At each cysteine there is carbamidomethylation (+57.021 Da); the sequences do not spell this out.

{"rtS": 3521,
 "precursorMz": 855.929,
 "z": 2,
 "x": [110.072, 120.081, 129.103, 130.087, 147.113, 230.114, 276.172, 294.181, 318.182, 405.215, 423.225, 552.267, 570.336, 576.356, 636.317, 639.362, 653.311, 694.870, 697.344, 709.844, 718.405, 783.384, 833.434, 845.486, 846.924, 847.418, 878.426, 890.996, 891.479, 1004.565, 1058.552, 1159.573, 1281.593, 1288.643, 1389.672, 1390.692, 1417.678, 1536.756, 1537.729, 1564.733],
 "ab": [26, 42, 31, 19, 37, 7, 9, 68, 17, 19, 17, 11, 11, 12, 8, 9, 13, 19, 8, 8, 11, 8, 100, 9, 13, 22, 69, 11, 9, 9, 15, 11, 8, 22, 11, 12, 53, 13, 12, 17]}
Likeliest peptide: FGIIMRDPQTEEFK [99%]
Chemical formula: C77H119N19O23S | Calculated mass: 1709.8447 Da | Backbone bonds with an ion: 8 of 13 | From protein: 17S U2 SnRNP complex component HTATSF1 (HTATSF1, O43719) | Position in protein: 156-169 | Neutral mass: 1709.843 Da
Ions assigned:
m/z 147.113: y1 +K
m/z 294.181: y2 +F
m/z 423.225: y3 +E
m/z 552.267: y4 +E
m/z 653.311: y5 +T
m/z 878.426: y7 +PQ
m/z 697.344: y11++
m/z 318.182: b3 +FGI
m/z 718.405: b6 +IMR
m/z 833.434: b7 +D
m/z 1058.552: b9 +PQ
m/z 1288.643: b11 +TE
m/z 1417.678: b12 +E
m/z 1564.733: b13 +F
m/z 129.103: y1-H2O
m/z 130.087: y1-NH3
m/z 276.172: y2-H2O
m/z 405.215: y3-H2O
m/z 1536.756: a13
m/z 846.924: parent-H2O++
m/z 847.418: parent-NH3++
m/z 230.114: internal QT
m/z 120.081: immonium F

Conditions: This sample is of Homo sapiens origin. Conditions of this sample: extract: whole proteome; method: triplex SILAC (light/medium/heavy), basic reversed-phase fractionation, Q Exactive; silac mix: light DMSO, medium lenalidomide 1 uM, heavy lenalidomide 10 uM; fraction: 10. Peptides were generated by digestion with trypsin. MS/MS fragmentation: HCD.